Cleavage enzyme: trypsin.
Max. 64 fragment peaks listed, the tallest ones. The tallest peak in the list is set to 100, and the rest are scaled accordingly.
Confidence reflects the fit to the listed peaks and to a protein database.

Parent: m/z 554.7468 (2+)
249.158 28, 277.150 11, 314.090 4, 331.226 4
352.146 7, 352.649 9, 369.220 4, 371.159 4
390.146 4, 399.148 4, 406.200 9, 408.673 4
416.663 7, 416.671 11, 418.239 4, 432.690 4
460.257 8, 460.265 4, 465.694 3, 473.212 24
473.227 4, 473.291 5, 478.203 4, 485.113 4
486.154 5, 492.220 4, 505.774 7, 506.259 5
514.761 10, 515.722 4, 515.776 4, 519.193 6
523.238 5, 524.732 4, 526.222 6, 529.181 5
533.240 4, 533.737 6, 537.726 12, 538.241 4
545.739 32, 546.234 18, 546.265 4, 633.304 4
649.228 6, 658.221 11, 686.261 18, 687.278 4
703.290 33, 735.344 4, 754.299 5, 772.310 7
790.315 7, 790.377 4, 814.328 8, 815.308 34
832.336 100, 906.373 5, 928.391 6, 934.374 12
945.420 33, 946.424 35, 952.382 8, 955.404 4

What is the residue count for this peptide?
Its length is 7 residues.

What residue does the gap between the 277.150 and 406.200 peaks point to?
The gap equals 129.050 and corresponds to glutamate (E), which has a residue mass of 129.043.

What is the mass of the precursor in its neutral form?
The m/z less the proton mass (1.00728), all multiplied by 2, is 1107.479 Da.

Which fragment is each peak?
331.23  y_2 +RR
460.27  y_3 +E
703.29  y_4 +Y(ph)
352.15  y_4++
832.34  y_5 +E
416.67  y_5++
945.42  y_6 +L
473.21  y_6++
277.15  b_2 +YL
406.20  b_3 +E
649.23  b_4 +Y(ph)
934.37  b_6 +ER
686.26  y_4-NH3
814.33  y_5-H2O
815.31  y_5-NH3
928.39  y_6-NH3
249.16  a_2
906.37  a_6
545.74  precursor-H2O++
546.23  precursor-NH3++
529.18  int Y(ph)ER
658.22  int EY(ph)ER
946.42  y_6 isotope

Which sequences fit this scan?
YLEY(ph)ERR
Confidence in the match: 0.99